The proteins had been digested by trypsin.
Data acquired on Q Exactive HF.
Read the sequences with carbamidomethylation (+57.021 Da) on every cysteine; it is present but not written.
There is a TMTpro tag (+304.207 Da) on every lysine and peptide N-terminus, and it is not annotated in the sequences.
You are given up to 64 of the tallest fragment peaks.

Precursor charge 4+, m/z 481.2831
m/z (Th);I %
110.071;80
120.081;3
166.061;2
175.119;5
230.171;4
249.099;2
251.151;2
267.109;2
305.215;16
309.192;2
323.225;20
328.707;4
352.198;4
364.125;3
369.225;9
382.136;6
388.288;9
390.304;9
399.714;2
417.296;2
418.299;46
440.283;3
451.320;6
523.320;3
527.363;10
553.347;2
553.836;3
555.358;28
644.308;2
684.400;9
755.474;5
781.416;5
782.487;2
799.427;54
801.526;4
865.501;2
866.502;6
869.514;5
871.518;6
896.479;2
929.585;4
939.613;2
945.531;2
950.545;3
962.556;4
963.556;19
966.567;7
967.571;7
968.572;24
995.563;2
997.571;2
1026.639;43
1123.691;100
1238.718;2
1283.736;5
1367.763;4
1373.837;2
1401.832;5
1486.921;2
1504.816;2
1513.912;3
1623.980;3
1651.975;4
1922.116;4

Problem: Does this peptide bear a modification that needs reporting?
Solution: No reportable modification.

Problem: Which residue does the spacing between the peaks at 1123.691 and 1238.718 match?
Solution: Between the peaks lies a gap of 115.027, matching aspartate (D), for which the residue mass is 115.027.

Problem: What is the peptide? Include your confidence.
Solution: LHEDPPQKPPR - 99%

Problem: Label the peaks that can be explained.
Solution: 1123.691 is y7, 110.071 is imm. H, 799.427 is b4, 418.299 is b1, 1026.639 is y6, 555.358 is b2, 305.215 is whole tag, 527.363 is a2, 390.304 is a1, 684.400 is b3, 369.225 is y3, 382.136 is int HED, 175.119 is y1, 755.474 is int PPQK, 781.416 is b4-H2O, 929.585 is y5, 1367.763 is y9, 352.198 is y3-NH3, 801.526 is y4, 1922.116 is precursor, 364.125 is int HED-H2O, 553.836 is y7-NH3²⁺, 267.109 is int HE, 865.501 is b10-H2O²⁺, 896.479 is b5, 1504.816 is y10, 249.099 is int HE-H2O, 1238.718 is y8

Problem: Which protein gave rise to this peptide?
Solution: Ankyrin repeat and sterile alpha motif domain-containing protein 1B (Anks1b, P0C6S7), residues 947 to 957; it is shared, with other genes numbering 1.

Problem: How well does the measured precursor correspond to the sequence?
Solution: The error is +0.1 ppm, given a calculated m/z of 481.2830.

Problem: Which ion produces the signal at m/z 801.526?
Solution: The annotation at m/z 801.526 is y4, which stands for the last 4 residues (KPPR), charge 1+.

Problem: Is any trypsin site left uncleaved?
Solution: Zero missed sites.